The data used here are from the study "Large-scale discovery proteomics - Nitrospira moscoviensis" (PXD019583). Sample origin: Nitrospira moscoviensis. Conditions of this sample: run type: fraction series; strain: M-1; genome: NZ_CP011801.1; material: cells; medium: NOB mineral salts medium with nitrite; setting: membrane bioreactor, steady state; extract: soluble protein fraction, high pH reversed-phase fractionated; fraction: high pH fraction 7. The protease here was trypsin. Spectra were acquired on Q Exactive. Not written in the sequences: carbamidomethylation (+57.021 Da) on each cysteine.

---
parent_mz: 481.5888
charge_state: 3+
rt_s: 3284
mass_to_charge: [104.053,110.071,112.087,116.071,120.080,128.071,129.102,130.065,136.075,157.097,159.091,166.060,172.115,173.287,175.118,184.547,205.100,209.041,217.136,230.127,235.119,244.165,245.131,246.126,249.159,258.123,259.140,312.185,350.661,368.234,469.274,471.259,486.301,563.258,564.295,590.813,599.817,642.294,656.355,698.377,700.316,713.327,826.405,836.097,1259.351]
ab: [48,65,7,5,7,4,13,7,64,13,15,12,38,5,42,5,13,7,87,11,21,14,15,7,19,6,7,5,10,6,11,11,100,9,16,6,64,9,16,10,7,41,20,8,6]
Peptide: MLAWSRPDPLTR (0.99)
Mods: none | Elemental formula: C64H103N19O17S | Share of listed intensity explained: 51% | Bonds covered: 7 of 11 | Protein: Uncharacterized protein (NITMOv2_1432, A0A0K2GAE9) | Location: 1-12 | Organism: Nitrospira moscoviensis | Order taken from the database: S5-R6, P7-D8, P9-T11
Annotation: 175.118 (y1+), 486.301 (y4+), 698.377 (y6+), 471.259 (y8++), 564.295 (y9++), 599.817 (y10++), 656.355 (y11++), 245.131 (b2+), 259.140 (y2-NH3+), 469.274 (y4-NH3+), 590.813 (y10-H2O++), 217.136 (a2+), 230.127 (AW-CO internal), 258.123 (AW internal), 104.053 (imm(M)), 112.087 (imm(R-NH3)), 159.091 (imm(W))